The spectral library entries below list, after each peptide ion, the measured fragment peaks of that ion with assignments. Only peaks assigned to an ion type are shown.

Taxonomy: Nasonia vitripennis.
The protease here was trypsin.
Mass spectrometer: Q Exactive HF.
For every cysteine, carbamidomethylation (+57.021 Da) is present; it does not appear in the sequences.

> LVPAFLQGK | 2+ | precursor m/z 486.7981
760.436  7 (y7) / 663.377  5 (y6) /
592.346  6 (y5) / 380.720  23 (y7(2+)) /
316.163  3 (internal PAF) / 213.159  4 (b2) /
197.128  5 (internal VP) / 186.123  3 (y2-H2O) /
185.165  17 (a2) / 169.097  7 (internal PA) /
147.112  20 (y1) / 141.102  7 (internal PA-CO) /
130.086  9 (y1-NH3) / 129.102  28 (y1-H2O) /
120.081  30 (immonium F) / 101.107  3 (immonium K) /
101.071  9 (immonium Q) / 86.097  100 (immonium L/I) /
84.081  20 (immonium K-NH3) / 84.045  9 (immonium Q-NH3) /
72.081  23 (immonium V) / 70.066  35 (immonium P)
Match confidence: secure, 98%

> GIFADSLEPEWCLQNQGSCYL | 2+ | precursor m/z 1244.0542
1654.696  100 (y13) / 1637.660  37 (y13-NH3) /
1518.702  18 (b13) / 1428.600  19 (y11) /
1082.496  21 (y9) / 969.406  34 (y8) /
841.349  50 (y7) / 833.405  91 (b8) /
814.354  71 (internal PEWCLQ) / 805.412  27 (a8) /
727.305  37 (y6) / 709.294  19 (y6-H2O) /
704.359  46 (b7) / 591.279  46 (b6) /
573.212  20 (internal PEWC) / 504.243  31 (b5) /
486.227  21 (b5-H2O) / 455.193  37 (y3) /
421.170  21 (internal FADS) / 413.180  20 (internal PEW) /
389.217  22 (b4) / 334.139  74 (internal FAD) /
318.181  58 (b3) / 305.092  25 (internal GSC) /
295.165  42 (y2) / 287.080  31 (internal GSC-H2O)
Match confidence: secure, 99%

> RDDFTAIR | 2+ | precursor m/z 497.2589
837.408  12 (y7) / 819.394  17 (b7) /
791.405  13 (a7) / 722.375  15 (y6) /
706.316  29 (b6) / 689.281  4 (b6-NH3) /
635.273  4 (b5) / 617.262  3 (b5-H2O) /
607.357  31 (y5) / 488.745  64 (prec-NH3(2+)) /
488.251  10 (prec-H2O(2+)) / 387.162  34 (b3) /
272.134  7 (b2) / 271.176  5 (y2-NH3) /
255.108  3 (b2-NH3) / 175.119  100 (y1) /
158.092  14 (y1-NH3) / 157.108  5 (y1-H2O) /
112.087  12 (immonium R-NH3) / 86.097  61 (immonium L/I)
Match confidence: secure, 99%

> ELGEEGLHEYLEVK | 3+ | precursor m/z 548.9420
1157.511  40 (b10) / 1139.497  8 (b10-H2O) /
1087.574  5 (y9) / 917.472  44 (y7) /
780.412  35 (y6) / 762.396  5 (y6-H2O) /
701.844  97 (y12(2+)) / 692.835  19 (y12-H2O(2+)) /
664.326  17 (y11-H2O(2+)) / 651.373  18 (y5) /
608.812  44 (y10(2+)) / 599.806  49 (y10-H2O(2+)) /
544.292  49 (y9(2+)) / 488.304  11 (y4) /
459.237  48 (y7(2+)) / 437.211  5 (internal EGLH) /
411.187  4 (b4-H2O) / 375.223  5 (y3) /
373.135  4 (internal GEEG) / 357.213  10 (y3-H2O) /
316.112  5 (internal GEE) / 298.102  5 (internal GEE-H2O) /
246.180  86 (y2) / 243.132  13 (b2) /
228.169  6 (y2-H2O) / 225.122  60 (b2-H2O) /
215.139  100 (a2) / 187.071  90 (internal GE) /
159.076  33 (internal GE-CO) / 147.112  62 (y1) /
136.076  5 (immonium Y) / 130.086  33 (y1-NH3) /
129.102  41 (y1-H2O)
Match confidence: secure, 99%